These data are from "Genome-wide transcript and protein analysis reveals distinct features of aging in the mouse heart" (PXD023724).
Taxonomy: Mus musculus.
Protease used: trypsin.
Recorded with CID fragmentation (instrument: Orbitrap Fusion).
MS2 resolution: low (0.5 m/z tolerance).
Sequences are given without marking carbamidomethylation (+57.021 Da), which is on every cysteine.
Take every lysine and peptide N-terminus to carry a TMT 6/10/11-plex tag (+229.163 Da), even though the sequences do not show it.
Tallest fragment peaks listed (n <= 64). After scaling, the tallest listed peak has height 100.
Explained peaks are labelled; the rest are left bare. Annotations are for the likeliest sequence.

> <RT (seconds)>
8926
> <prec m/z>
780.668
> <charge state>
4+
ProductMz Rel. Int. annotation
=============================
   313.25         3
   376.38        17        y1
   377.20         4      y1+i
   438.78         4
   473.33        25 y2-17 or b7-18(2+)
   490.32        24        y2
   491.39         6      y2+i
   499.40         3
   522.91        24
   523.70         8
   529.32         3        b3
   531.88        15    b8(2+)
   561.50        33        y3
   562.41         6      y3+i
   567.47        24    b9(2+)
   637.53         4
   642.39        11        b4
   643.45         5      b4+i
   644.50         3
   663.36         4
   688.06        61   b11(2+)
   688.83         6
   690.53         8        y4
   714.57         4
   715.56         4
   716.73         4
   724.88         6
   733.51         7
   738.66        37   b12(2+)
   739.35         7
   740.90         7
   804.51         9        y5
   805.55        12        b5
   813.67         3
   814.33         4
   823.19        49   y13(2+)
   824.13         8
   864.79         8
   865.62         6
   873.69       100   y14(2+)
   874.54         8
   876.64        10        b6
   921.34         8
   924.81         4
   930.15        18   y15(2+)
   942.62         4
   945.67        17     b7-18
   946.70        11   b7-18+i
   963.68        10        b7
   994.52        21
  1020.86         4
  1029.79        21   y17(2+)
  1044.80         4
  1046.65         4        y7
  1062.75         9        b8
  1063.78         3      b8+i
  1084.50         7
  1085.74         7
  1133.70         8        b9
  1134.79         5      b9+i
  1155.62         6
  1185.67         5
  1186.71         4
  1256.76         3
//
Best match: AVEIYASVAQLTPVDSEALENEANK (prob. 99%)
Modifications: only the fixed ones; Chemical formula: C131[13C]8H225N31[15N]2O47; Explained intensity: 73%; Backbone bonds with an ion: 16 of 24; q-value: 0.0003; Precursor neutral mass: 3118.643 Da; Residues whose order the peaks leave open: A1-E3, P13-A18, L19-E20